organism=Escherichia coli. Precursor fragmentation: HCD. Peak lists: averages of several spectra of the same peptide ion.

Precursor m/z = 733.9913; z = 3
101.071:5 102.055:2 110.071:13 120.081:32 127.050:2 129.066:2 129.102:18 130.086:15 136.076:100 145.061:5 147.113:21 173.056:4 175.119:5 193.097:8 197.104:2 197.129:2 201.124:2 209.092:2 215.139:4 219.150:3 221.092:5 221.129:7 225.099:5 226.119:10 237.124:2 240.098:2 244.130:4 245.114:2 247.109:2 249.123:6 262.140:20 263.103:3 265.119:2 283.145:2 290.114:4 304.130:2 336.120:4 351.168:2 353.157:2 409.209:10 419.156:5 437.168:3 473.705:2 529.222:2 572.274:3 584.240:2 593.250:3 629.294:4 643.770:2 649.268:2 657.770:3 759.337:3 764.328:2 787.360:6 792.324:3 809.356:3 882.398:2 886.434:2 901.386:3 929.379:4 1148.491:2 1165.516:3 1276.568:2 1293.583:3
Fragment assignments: 147.113 is y1; 262.140 is y2; 409.209 is y3; 572.274 is y4; 629.294 is y5; 787.360 is y7; 886.434 is y8; 1165.516 is y10; 1293.583 is y11; 759.337 is y13^2; 882.398 is y15^2; 173.056 is b2; 336.120 is b3; 437.168 is b4; 584.240 is b5; 657.770 is b11^2; 129.102 is y1-18; 130.086 is y1-17; 244.130 is y2-18; 245.114 is y2-17; 1148.491 is y10-17; 419.156 is b4-18; 145.061 is a2; 193.097 is internal GY-28; 197.104 is internal SH-28; 221.092 is internal GY; 221.129 is internal TF-28; 225.099 is internal SH; 237.124 is internal YT-28; 247.109 is internal YT-18; 249.123 is internal TF; 263.103 is internal FD; 265.119 is internal YT; 353.157 is internal SHQ; 101.071 is immonium Q; 110.071 is immonium H; 120.081 is immonium F; 136.076 is immonium Y
Peptide: DGYTFVSHQQEVGTGYFDK with a sodium ion in place of a proton (+21.982 Da) (unlocalised)
Match probability: 99%
Other candidates: none in contention
Protein's organism: Escherichia coli